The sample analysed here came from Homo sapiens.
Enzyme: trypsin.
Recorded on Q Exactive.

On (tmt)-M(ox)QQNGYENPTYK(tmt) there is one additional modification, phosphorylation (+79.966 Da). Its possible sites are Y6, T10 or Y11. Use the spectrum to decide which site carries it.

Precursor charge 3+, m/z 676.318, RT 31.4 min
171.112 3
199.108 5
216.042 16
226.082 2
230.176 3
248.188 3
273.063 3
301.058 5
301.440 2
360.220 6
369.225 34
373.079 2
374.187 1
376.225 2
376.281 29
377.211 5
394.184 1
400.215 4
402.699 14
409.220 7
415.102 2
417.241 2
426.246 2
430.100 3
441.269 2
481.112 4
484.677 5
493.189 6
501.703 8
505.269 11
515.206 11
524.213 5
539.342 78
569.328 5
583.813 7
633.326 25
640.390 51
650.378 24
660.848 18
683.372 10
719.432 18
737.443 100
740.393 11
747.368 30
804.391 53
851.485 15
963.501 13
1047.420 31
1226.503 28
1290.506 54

Compatible with y3 at 640.390, y4 at 737.443 and b8 at 1290.506: Y6. Not compatible: T10. What is seen for y2 at 539.342, y4 at 737.443 and b8 at 1290.506 fits Y6 and does not fit Y11. Modification site Y6, peptide (tmt)-M(ox)QQNGY(ph)ENPTYK(tmt).

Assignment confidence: 0.99
Identified fragments: 737.44 (y4), 539.34 (y2), 1290.51 (b8), 804.39 (b5), 640.39 (y3), 369.23 (y4++), 1047.42 (b6), 747.37 (b4), 376.28 (y1), 1226.50 (b8-CH4SO), 633.33 (b3), 719.43 (y4-H2O), 216.04 (immonium Y(ph)), 851.49 (y5), 963.50 (y6-NH3), 740.39 (b5-CH4SO), 505.27 (b2), 683.37 (b4-CH4SO), 360.22 (y4-H2O++), 569.33 (b3-CH4SO), 199.11 (internal PT), 377.21 (b1), 301.06 (internal GY(ph)), 430.10 (internal GY(ph)E), 171.11 (internal PT-CO), 273.06 (internal GY(ph)-CO), 441.27 (b2-CH4SO), 373.08 (internal Y(ph)E), 426.25 (y5++), 417.24 (y5-H2O++), 415.10 (internal NGY(ph))